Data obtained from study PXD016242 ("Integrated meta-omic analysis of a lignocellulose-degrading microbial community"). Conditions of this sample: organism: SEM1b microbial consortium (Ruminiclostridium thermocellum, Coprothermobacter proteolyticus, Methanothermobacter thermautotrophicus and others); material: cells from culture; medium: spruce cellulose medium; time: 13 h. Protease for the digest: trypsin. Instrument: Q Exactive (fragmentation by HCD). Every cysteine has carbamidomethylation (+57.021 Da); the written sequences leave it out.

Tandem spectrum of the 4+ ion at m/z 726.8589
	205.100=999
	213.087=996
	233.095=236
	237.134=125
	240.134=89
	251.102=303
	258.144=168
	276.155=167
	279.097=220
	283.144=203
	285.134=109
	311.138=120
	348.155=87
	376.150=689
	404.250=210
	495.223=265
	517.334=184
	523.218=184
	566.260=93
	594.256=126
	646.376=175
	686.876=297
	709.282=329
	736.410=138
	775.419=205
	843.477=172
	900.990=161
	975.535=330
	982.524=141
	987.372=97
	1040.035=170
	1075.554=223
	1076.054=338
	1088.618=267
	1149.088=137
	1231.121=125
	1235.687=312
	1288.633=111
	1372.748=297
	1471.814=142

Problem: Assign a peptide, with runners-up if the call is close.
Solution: TMPDYFADYDTIVHFISLEELKEK (confidence 99%)

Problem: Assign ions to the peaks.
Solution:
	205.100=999 [a(2)]
	213.087=996 [internal PD]
	233.095=236 [b(2)]
	237.134=125 [internal VH]
	240.134=89 [none]
	251.102=303 [internal DY-CO]
	258.144=168 [y(2)-H2O]
	276.155=167 [y(2)]
	279.097=220 [internal DY]
	283.144=203 [internal YF-CO]
	285.134=109 [internal HF]
	311.138=120 [internal YF]
	348.155=87 [none]
	376.150=689 [internal PDY]
	404.250=210 [y(3)]
	495.223=265 [none]
	517.334=184 [y(4)]
	523.218=184 [internal PDYF]
	566.260=93 [none]
	594.256=126 [internal PDYFA]
	646.376=175 [y(5)]
	686.876=297 [y(11)++]
	709.282=329 [internal PDYFAD]
	736.410=138 [y(12)++]
	775.419=205 [y(6)]
	843.477=172 [y(14)++]
	900.990=161 [y(15)++]
	975.535=330 [y(8)]
	982.524=141 [y(16)++]
	987.372=97 [none]
	1040.035=170 [y(17)++]
	1075.554=223 [y(18)++]
	1076.054=338 [y(18)++ iso1]
	1088.618=267 [y(9)]
	1149.088=137 [y(19)++]
	1231.121=125 [none]
	1235.687=312 [y(10)]
	1288.633=111 [none]
	1372.748=297 [y(11)]
	1471.814=142 [y(12)]

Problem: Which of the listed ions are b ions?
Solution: b2.